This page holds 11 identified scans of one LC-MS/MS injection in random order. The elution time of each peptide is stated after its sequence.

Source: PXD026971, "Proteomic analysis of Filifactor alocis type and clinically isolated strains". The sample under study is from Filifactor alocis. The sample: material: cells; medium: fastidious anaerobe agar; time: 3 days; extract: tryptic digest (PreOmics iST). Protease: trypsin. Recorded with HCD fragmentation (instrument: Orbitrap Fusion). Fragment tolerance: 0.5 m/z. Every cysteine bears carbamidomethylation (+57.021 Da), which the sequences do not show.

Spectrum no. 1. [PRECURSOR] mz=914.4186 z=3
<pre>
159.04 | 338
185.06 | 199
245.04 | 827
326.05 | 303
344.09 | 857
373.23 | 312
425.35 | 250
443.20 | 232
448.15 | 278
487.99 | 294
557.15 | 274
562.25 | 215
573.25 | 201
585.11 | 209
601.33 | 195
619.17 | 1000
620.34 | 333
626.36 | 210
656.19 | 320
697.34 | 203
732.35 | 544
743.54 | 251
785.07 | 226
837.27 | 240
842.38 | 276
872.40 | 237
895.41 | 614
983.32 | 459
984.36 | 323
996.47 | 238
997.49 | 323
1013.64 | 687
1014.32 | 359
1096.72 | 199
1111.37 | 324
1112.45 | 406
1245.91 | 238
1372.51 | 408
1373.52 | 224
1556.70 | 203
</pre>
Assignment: EDVVSADPEGWALNM[Oxidation]DTYIGNGPFK
Estimated confidence: secure, 99%
Lower-ranked matches: none found
Assigned peaks: immonium W (159.04), b2 (245.04), b3-H2O (326.05), b3 (344.09), y3-H2O (373.23), b4 (443.20), y4 (448.15), y5 (562.25), a6 (573.25), b6 or y6-H2O (601.33), y6 (619.17), y6 iso1 (620.34), y7 (732.35), y13^2+ (743.54), y15^2+ (872.40), y8 (895.41), y9 (996.47), y18^2+ (1013.64), y10 (1111.37), y12 (1372.51), y12 iso1 (1373.52), y14 (1556.70)
Recorded at 101.3 min

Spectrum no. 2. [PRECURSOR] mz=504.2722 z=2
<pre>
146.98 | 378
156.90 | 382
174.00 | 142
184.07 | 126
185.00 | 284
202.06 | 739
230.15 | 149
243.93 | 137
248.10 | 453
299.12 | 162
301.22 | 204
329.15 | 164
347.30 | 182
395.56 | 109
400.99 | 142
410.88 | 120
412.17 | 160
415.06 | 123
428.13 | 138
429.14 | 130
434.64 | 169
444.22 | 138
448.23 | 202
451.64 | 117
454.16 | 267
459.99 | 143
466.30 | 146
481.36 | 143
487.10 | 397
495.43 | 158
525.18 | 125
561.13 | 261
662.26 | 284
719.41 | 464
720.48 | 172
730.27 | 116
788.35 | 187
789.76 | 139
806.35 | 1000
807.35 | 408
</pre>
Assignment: SNSGTLTVTK
Estimated confidence: secure, 99%
Lower-ranked matches: none found
Assigned peaks: y1 (146.98), a2 (174.00), b2-H2O (184.07), b2-NH3 (185.00), b2 (202.06), y2-H2O (230.15), y2 (248.10), b4-NH3 or y3-H2O (329.15), y3 (347.30), y4 (448.23), p-H2O^2+ (495.43), y5 (561.13), y6 (662.26), y7 (719.41), y7 iso1 (720.48), y8 (806.35), y8 iso1 (807.35)
Recorded at 24.5 min

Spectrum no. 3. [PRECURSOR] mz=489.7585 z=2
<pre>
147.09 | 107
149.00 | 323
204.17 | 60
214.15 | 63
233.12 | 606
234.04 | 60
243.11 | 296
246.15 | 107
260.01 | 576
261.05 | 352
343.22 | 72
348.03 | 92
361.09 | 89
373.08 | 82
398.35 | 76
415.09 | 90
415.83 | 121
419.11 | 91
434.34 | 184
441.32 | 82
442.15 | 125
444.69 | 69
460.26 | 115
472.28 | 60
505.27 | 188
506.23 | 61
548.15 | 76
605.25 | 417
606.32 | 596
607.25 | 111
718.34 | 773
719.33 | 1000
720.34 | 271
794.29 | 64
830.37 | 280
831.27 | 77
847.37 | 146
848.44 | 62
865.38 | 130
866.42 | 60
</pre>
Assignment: MQITAGMVK
Estimated confidence: secure, 99%
Lower-ranked matches: none found
Assigned peaks: y1 (147.09), b2-NH3 (243.11), y2 (246.15), b2 (260.01), b3 (373.08), y4 (434.34), y5 (505.27), y5 iso1 (506.23), y6 (606.32), y6 iso1 (607.25), y7 (719.33), y7 iso1 (720.34), y8-NH3 (830.37), y8-NH3 iso1 (831.27), y8 (847.37), y8 iso1 (848.44)
Recorded at 48.6 min

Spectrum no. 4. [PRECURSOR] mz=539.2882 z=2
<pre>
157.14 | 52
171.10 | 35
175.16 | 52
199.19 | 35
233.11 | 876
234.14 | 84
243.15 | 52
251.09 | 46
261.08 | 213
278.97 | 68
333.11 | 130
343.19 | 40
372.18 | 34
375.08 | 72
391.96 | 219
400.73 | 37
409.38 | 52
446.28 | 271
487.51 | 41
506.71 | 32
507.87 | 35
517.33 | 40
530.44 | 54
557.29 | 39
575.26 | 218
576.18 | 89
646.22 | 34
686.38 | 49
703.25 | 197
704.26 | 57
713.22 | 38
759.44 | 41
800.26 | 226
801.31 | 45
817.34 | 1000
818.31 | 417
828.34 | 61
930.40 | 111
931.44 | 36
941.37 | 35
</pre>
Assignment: FLNQELGTR
Estimated confidence: secure, 99%
Lower-ranked matches: none found
Assigned peaks: y1-H2O (157.14), y1 (175.16), a2 (233.11), b2-H2O (243.15), b2 (261.08), y3 (333.11), b3 (375.08), y7^2+ (409.38), y4 (446.28), y5-H2O (557.29), y5 (575.26), y5 iso1 (576.18), y6 (703.25), y6 iso1 (704.26), y7-NH3 (800.26), y7-NH3 iso1 (801.31), y7 (817.34), y7 iso1 (818.31), y8 (930.40), y8 iso1 (931.44)
Recorded at 48.8 min

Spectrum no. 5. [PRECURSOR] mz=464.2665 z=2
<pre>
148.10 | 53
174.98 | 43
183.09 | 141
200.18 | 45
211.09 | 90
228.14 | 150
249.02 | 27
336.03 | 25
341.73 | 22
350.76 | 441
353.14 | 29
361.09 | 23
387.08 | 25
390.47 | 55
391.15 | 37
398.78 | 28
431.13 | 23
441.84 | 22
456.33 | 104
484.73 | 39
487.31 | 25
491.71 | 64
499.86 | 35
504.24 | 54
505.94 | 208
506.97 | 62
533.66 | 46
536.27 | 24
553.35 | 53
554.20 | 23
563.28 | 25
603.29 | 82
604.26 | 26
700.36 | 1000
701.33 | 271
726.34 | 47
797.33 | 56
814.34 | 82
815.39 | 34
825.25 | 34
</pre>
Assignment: INPVRVTE
Estimated confidence: secure, 99%
Lower-ranked matches: none found
Assigned peaks: y1 (148.10), a2 (200.18), b2-NH3 (211.09), b2 (228.14), y2 (249.02), y6^2+ (350.76), y4-NH3 (487.31), y4 (504.24), b5-NH3 (563.28), y5 (603.29), y5 iso1 (604.26), y6 (700.36), y6 iso1 (701.33), y7-NH3 (797.33), y7 (814.34), y7 iso1 (815.39)
Recorded at 38.4 min

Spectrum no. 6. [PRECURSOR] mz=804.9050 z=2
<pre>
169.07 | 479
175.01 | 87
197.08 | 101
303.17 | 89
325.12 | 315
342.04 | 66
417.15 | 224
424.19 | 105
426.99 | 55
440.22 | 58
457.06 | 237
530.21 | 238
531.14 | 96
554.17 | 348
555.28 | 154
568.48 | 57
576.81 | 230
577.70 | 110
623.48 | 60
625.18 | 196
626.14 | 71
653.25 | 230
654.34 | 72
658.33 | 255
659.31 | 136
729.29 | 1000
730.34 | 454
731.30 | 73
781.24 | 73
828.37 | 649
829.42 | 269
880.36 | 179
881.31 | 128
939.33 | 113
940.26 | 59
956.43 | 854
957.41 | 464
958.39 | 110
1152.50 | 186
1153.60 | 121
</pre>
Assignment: [Gln->pyro-Glu]-QTEDPVQVAQLNQR
Estimated confidence: secure, 99%
Lower-ranked matches: none found
Assigned peaks: y1 (175.01), y2 (303.17), b3-NH3 (325.12), b3 (342.04), y3 (417.15), b4-NH3 (440.22), b4 (457.06), y4 (530.21), y4 iso1 (531.14), b5 (554.17), b5 iso1 (555.28), y10^2+ (576.81), a6 (625.18), b6 (653.25), b6 iso1 (654.34), y5 (658.33), y5 iso1 (659.31), y6 (729.29), y6 iso1 (730.34), b7 (781.24), y7 (828.37), y7 iso1 (829.42), b8 (880.36), b8 iso1 (881.31), y8-NH3 (939.33), y8-NH3 iso1 (940.26), y8 (956.43), y8 iso1 (957.41), y10 (1152.50), y10 iso1 (1153.60)
Recorded at 71.1 min

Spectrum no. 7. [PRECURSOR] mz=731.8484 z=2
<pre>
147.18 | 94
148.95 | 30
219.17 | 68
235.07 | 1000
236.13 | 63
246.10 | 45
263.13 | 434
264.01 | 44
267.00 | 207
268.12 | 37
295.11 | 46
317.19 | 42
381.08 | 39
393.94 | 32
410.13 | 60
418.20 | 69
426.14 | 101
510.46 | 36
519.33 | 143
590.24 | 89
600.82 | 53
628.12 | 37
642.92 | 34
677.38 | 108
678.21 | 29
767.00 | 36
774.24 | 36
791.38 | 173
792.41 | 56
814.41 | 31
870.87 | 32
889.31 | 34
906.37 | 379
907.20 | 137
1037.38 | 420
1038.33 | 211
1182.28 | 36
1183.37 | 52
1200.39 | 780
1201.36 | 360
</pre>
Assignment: YVYMDNSATTAVK
Estimated confidence: secure, 99%
Lower-ranked matches: none found
Assigned peaks: y1 (147.18), a2 (235.07), y2 (246.10), b2 (263.13), y3 (317.19), y4 (418.20), b3 (426.14), y5 or y10^2+ (519.33), y6 (590.24), y11^2+ (600.82), y7 (677.38), y7 iso1 (678.21), y8 (791.38), y8 iso1 (792.41), y9-NH3 (889.31), y9 (906.37), y9 iso1 (907.20), y10 (1037.38), y10 iso1 (1038.33), y11 (1200.39), y11 iso1 (1201.36)
Recorded at 49.7 min

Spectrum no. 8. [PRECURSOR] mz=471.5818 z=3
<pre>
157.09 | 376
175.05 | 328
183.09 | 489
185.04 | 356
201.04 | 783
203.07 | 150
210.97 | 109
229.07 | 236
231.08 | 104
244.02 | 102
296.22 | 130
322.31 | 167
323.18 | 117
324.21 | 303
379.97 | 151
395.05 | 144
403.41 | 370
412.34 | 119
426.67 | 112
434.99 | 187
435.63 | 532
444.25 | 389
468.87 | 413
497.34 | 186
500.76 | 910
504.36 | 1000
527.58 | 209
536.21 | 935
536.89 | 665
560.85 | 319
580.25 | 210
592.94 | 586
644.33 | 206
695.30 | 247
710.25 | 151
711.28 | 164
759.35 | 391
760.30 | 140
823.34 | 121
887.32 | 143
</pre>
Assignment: EVIALQDM[Oxidation]GHKR
Estimated confidence: secure, 99%
Lower-ranked matches: none found
Assigned peaks: y1-H2O (157.09), y1 (175.05), a2 (201.04), b2 (229.07), b3-H2O (324.21), y7^2+ (444.25), y4 (497.34), y8^2+ (500.76), y9^2+ (536.21), y10^2+ (592.94), y5 (644.33), y6 (759.35), y6 iso1 (760.30), y7 (887.32)
Recorded at 26.7 min

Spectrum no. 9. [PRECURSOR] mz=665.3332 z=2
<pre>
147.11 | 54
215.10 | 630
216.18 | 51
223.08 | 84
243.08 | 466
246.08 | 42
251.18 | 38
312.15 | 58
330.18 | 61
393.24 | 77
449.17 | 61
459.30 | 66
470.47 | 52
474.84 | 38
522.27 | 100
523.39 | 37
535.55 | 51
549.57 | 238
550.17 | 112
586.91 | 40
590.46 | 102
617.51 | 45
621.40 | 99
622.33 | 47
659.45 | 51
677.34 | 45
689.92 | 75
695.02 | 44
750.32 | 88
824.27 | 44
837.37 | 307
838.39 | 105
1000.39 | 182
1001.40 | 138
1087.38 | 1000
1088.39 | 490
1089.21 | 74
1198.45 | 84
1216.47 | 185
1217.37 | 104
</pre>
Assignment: IESYSEVEFVK
Estimated confidence: secure, 99%
Lower-ranked matches: none found
Assigned peaks: y1 (147.11), a2 (215.10), b2 (243.08), y2 (246.08), b3-H2O (312.15), b3 (330.18), y3 (393.24), y4 (522.27), y4 iso1 (523.39), y5 (621.40), y5 iso1 (622.33), y6 (750.32), y7 (837.37), y7 iso1 (838.39), y8 (1000.39), y8 iso1 (1001.40), y9 (1087.38), y9 iso1 (1088.39), y10-H2O (1198.45), y10 (1216.47), y10 iso1 (1217.37)
Recorded at 62.2 min

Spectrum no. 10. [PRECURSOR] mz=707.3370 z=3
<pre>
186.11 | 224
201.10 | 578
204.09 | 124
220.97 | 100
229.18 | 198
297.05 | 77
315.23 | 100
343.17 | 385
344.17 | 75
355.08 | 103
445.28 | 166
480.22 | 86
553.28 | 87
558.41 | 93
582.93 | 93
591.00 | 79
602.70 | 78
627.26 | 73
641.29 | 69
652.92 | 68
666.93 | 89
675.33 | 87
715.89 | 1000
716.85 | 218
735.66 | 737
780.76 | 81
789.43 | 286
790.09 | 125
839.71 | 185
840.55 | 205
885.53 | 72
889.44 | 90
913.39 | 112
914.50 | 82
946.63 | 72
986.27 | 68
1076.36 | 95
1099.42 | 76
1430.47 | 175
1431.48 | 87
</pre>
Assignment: DINVTFPEQYHSEDLQGK
Estimated confidence: secure, 99%
Lower-ranked matches: none found
Assigned peaks: y2-H2O (186.11), a2 (201.10), y2 (204.09), b2 (229.18), a3 or y3-NH3 (315.23), b3 (343.17), y4 (445.28), y10^2+ (602.70), y12^2+ (715.89), y13^2+ (789.43), y14^2+ (839.71), y15^2+ (889.44), y8 (913.39), y8 iso1 (914.50), y16^2+ (946.63), y9 (1076.36), y12 (1430.47)
Recorded at 68.0 min

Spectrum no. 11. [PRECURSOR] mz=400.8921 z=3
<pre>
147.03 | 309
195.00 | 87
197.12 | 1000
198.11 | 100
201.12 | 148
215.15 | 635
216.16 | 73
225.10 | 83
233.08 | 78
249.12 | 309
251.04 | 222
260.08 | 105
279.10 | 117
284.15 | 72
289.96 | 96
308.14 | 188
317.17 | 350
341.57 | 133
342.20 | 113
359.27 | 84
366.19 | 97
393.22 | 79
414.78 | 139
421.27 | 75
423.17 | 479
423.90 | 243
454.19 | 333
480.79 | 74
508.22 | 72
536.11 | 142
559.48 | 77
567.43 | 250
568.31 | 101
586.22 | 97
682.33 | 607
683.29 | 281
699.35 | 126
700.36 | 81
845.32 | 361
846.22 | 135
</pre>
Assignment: EILYDLHGIK
Estimated confidence: secure, 99%
Lower-ranked matches: none found
Assigned peaks: y1 (147.03), a2 (215.15), b2-H2O (225.10), y2 (260.08), y5^2+ (284.15), y3 (317.17), y6^2+ (341.57), y7^2+ (423.17), y4 (454.19), y9^2+ (536.11), y5 (567.43), y5 iso1 (568.31), y6 (682.33), y6 iso1 (683.29), y7 (845.32), y7 iso1 (846.22)
Recorded at 58.6 min